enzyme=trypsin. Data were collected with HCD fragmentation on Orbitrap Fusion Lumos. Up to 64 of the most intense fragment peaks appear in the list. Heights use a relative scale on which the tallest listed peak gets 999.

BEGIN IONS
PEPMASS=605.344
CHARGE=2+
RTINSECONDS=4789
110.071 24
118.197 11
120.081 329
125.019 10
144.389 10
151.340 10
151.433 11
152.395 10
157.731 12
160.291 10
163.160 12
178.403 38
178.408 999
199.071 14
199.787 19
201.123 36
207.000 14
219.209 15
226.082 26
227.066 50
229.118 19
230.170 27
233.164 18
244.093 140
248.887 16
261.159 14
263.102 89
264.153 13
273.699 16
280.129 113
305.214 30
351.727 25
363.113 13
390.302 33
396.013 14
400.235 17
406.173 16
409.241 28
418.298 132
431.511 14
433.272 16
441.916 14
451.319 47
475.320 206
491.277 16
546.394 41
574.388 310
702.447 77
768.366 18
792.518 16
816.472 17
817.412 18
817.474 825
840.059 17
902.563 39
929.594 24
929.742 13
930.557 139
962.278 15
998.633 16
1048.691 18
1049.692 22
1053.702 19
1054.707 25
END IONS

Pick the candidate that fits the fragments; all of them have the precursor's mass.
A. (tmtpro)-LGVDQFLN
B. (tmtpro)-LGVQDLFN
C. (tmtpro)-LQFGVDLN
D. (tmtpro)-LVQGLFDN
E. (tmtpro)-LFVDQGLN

Pick B, (tmtpro)-LGVQDLFN. In terms of matched b and y ions, the counts are 4 for A, 7 for B, 1 for C, 2 for D and 1 for E.

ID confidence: almost certain
Labelled peaks:
b5 817.474
immonium F 120.081
b3 574.388
b2 475.320
QD internal 244.093
b6 930.557
b1 418.298
y2 280.129
y2-NH3 263.102
b4 702.447
a3 546.394
a6 902.563
DL-CO internal 201.123
a1 390.302
tag ion 305.214
DL internal 229.118
LF-CO internal 233.164
LF internal 261.159